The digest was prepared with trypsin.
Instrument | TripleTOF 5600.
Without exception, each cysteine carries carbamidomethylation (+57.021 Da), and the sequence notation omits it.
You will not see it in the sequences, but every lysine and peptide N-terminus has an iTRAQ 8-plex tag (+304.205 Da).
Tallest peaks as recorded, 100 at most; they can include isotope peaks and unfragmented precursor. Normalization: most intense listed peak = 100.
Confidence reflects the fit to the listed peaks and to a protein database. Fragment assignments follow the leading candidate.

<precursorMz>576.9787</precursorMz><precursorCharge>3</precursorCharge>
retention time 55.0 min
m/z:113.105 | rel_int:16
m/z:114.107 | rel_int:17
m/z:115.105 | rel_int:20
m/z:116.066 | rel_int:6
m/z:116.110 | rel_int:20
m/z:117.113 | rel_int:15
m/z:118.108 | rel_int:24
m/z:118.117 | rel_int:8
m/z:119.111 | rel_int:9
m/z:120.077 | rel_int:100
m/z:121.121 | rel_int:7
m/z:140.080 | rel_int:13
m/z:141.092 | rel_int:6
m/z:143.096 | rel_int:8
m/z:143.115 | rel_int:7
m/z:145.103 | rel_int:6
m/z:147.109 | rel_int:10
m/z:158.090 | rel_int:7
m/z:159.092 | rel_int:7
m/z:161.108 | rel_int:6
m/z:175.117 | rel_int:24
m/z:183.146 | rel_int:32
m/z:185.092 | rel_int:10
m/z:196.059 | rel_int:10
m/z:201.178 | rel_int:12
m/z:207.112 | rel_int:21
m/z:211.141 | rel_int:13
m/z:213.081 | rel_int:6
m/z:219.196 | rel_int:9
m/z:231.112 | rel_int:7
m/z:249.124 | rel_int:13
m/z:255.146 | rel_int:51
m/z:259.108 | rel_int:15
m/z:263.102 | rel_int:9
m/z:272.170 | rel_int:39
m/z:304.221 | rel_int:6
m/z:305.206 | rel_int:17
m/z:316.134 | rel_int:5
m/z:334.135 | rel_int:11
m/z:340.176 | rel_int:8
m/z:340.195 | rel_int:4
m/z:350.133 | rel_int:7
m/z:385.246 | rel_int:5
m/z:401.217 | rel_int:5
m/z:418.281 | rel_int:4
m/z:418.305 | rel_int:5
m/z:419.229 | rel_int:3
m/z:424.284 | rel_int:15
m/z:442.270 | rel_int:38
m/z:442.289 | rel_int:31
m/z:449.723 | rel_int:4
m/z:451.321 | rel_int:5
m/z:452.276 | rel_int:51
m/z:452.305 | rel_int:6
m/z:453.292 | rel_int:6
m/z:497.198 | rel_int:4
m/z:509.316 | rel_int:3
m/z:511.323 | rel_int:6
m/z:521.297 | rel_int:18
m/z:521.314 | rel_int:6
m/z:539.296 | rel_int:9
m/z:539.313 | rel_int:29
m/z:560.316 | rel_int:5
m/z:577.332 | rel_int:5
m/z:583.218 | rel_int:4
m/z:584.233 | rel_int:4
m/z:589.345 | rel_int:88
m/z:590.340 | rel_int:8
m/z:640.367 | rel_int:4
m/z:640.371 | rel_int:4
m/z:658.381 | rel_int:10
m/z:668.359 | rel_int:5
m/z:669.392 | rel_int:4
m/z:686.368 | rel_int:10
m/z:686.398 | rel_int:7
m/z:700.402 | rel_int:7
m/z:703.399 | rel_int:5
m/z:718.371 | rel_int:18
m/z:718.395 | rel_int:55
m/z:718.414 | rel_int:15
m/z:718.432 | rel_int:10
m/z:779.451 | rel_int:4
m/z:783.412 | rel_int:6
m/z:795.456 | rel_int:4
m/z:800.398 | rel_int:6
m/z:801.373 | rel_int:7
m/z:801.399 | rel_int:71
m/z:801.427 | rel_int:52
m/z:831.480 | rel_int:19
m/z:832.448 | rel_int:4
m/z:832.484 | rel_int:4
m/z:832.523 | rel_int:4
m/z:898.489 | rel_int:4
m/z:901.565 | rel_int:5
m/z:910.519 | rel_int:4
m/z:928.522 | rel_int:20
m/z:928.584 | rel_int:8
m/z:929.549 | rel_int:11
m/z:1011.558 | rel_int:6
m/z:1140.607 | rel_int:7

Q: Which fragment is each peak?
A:
- 175.117: y1 +R
- 272.170: y2 +P
- 442.270: y4 +GI
- 589.345: y5 +F
- 718.395: y6 +E
- 831.480: y7 +L
- 928.522: y8 +P
- 452.276: b1 +F
- 539.313: b2 +S
- 686.368: b3 +F
- 801.399: b4 +D
- 1011.558: b6 +PL
- 1140.607: b7 +E
- 158.090: y1-17
- 255.146: y2-17
- 910.519: y8-18
- 521.297: b2-18
- 668.359: b3-18
- 783.412: b4-18
- 424.284: a1
- 511.323: a2
- 658.381: a3
- 263.102: int(FD)
- 350.133: int(SFD)
- 113.105: reporter ion
- 114.107: reporter ion
- 115.105: reporter ion
- 116.110: reporter ion
- 117.113: reporter ion
- 118.108: reporter ion
- 118.117: reporter ion
- 119.111: reporter ion
- 121.121: reporter ion
- 832.484: y7 isotope

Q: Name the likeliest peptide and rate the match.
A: FSFDPLEFGIPR
P(correct): 0.99

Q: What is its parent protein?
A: anthranilate phosphoribosyltransferase (Ahy_B10g100416, A0A444WWP2), residues 311 to 322; number of other genes with the same peptide: 1.

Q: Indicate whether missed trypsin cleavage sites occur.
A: No missed sites.

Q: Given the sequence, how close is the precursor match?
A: Theoretical m/z 576.9803; mass error -2.7 ppm.